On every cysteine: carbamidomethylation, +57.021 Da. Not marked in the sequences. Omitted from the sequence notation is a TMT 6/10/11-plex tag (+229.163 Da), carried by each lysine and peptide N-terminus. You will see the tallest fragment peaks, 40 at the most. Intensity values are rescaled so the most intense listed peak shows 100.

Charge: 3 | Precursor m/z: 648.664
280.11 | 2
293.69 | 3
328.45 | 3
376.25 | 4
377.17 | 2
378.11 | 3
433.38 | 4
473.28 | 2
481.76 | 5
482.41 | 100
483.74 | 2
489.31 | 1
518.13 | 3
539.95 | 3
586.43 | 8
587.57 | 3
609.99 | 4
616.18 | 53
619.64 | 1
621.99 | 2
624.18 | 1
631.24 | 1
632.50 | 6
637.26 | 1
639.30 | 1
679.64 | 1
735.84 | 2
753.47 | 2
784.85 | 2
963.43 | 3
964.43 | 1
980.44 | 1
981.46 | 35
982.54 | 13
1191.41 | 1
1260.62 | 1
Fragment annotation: y1+ +K 376.25, y3+ +PL 586.43, y3++ 293.69, y4+ +S[Phospho] 753.47, y6++ +PL 482.41, y7++ +A 518.13, b7+ 981.46, b8++ +P 539.95, y4-H3PO4++ 328.45, y6-H3PO4++ 433.38, y9-H2O++ 609.99, b10-H3PO4+ 1260.62, precursor-H3PO4+++ 616.18, y3+ 13C 587.57, b7+ 13C 982.54
Suggested sequence: SFEDDSAPLS[Phospho]PLK
How sure: very high
PTMs: phosphorylation on S10
Molecular formula: C78[13C]8H137N16[15N]2O30P
Monoisotopic mass: 1942.9695 Da
Share of listed intensity explained: 85%
Cleavages seen: 6 of 12
Source protein: Gamma-adducin (Add3, Q9QYB5)
Neutral mass: 1942.970 Da
Stretches of unproven order: S1-S6, P11-L12

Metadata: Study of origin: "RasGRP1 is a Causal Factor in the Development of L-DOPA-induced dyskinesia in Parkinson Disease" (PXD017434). Species of origin: Mus musculus. The study asks how striatal RasGRP1 contributes to L-DOPA-induced dyskinesia in a 6-hydroxydopamine lesioned mouse model of Parkinson disease. Striatum from wild type and RasGRP1 knockout mice treated with L-DOPA was analysed by TMT-labelled phosphoproteomics, with both genotypes multiplexed in each plex. Enzyme: trypsin. Fragmentation by CID; spectra measured on Orbitrap Fusion. Fragments were measured at unit resolution, so match them within 0.5 m/z.